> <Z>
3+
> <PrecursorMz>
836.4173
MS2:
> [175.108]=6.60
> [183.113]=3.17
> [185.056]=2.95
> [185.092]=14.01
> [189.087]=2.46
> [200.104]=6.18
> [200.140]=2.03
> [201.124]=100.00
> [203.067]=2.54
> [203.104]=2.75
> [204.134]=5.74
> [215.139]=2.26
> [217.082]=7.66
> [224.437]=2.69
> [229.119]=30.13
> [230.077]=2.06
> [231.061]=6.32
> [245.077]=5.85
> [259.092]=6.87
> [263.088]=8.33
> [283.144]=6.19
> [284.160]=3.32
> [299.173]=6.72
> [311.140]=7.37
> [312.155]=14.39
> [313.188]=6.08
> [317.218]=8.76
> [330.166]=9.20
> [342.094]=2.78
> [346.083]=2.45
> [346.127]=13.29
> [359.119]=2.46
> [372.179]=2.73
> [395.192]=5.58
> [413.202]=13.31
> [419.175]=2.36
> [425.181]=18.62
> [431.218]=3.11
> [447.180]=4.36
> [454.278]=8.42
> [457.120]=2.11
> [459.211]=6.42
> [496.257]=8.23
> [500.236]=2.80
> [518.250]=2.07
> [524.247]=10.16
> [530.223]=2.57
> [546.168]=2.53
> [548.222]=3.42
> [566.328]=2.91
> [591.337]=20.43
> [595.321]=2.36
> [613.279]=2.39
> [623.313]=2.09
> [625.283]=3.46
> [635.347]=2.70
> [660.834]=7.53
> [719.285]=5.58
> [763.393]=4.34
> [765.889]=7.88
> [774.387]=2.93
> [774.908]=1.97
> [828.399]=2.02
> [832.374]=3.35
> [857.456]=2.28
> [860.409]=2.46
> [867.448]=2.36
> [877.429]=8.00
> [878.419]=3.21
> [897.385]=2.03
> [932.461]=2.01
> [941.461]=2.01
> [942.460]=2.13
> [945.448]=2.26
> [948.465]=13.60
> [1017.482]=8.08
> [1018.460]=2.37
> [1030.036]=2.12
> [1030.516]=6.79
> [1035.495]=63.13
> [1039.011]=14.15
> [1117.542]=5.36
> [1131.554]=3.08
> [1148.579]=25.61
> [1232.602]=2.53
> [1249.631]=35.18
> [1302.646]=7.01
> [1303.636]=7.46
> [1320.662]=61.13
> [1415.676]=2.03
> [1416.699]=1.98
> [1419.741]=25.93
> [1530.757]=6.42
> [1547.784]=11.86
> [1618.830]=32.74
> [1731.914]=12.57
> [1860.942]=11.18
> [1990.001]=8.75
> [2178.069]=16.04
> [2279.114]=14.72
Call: DITTSEEIAQVATISANGDHHIGK
Certainty: 0.99
PTMs: none
Calculated monoisotopic mass: 2506.2300 Da
Matched intensity: 80%
Measured neutral mass: 2506.230 Da
Order taken from the database: D1-I2, G18-D19, G23-K24
Peak assignments: 175.108 internal-TT-CO; 185.092 internal-TT-H2O; 189.087 internal-TS; 200.104 internal-AQ; 201.124 a2; 203.104 internal-TT; 204.134 y2; 215.139 internal-IT; 217.082 internal-SE; 229.119 b2; 259.092 internal-EE; 299.173 internal-AQV; 312.155 b3-H2O; 313.188 internal-IAQ; 317.218 y3; 330.166 b3; 346.127 internal-SEE; 372.179 internal-EEI; 413.202 b4-H2O; 419.175 internal-TTSE; 431.218 b4; 454.278 y4; 459.211 internal-SEEI; 500.236 b5-H2O; 518.250 b5; 591.337 y5; 660.834 y13++; 763.393 y7; 765.889 y15-NH3++; 857.456 y17-H2O++; 860.409 y8-NH3; 877.429 y8; 948.465 y9; 1017.482 y10-H2O; 1018.460 y10-NH3; 1030.516 y20-NH3++; 1035.495 y10; 1039.011 y20++; 1131.554 y11-NH3; 1148.579 y11; 1232.602 y12-NH3; 1249.631 y12; 1302.646 y13-H2O; 1303.636 y13-NH3; 1320.662 y13; 1419.741 y14; 1530.757 y15-NH3; 1547.784 y15; 1618.830 y16; 1731.914 y17; 1860.942 y18; 1990.001 y19; 2178.069 y21; 2279.114 y22

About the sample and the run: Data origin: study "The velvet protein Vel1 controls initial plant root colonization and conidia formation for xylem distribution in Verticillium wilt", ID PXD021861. This one is from Verticillium dahliae JR2. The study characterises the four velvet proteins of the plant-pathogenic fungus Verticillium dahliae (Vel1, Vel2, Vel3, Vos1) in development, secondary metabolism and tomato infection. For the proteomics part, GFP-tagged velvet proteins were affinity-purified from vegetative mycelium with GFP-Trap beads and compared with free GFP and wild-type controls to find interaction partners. Conditions of this sample: strain: JR2; material: mycelium; medium: potato dextrose medium; time: 72 h growth; extract: GFP-Trap affinity pull-down. Cleaved with trypsin. Analysis was carried out on Q Exactive HF. Fragment peaks have been charge-reduced to 1+ wherever their charge could be determined.